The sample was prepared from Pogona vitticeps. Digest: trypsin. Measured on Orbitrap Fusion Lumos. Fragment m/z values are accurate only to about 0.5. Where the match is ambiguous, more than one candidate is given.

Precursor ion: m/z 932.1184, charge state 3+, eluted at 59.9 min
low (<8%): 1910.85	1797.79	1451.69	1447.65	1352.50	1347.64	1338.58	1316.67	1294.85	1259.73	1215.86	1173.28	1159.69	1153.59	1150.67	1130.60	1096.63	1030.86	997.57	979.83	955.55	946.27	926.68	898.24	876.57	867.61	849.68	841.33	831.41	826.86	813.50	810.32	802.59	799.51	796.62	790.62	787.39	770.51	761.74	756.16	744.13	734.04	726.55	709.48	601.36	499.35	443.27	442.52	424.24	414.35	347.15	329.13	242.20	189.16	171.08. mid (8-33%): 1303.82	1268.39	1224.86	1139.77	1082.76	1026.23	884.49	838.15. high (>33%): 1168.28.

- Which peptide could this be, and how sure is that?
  {"TSASIGNLC[Carbamidomethyl]TDARMYGVLPWNASPGR": "confident"}

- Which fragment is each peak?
  y21++ (1168.28), y18++ (1026.23), y8+ (884.49), y23++ (1268.39), y20++ (1139.77), y22++ or b23-H2O++ (1224.86), y19++ (1082.76), y15++ (838.15), y24++ (1303.82), y17++ (946.27), y11+ (1153.59), y9+ (997.57), b18+ (1910.85), y7+ (787.39), b4+ (347.15), y14++ (802.59), b3-H2O+ (242.20), y6+ (601.36), y24-H2O++ (1294.85), b2-H2O+ (171.08), b13+ (1347.64), b17+ (1797.79)

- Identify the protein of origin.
  Myelin proteolipid protein isoform X1 (PLP1, A0ABM5EVG8), residues 229 to 254.

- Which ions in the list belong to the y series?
  y6, y7, y8, y9, y11, y14, y15, y17, y18, y19, y20, y21, y23 and y24.

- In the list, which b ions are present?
  b4, b13, b17 and b18.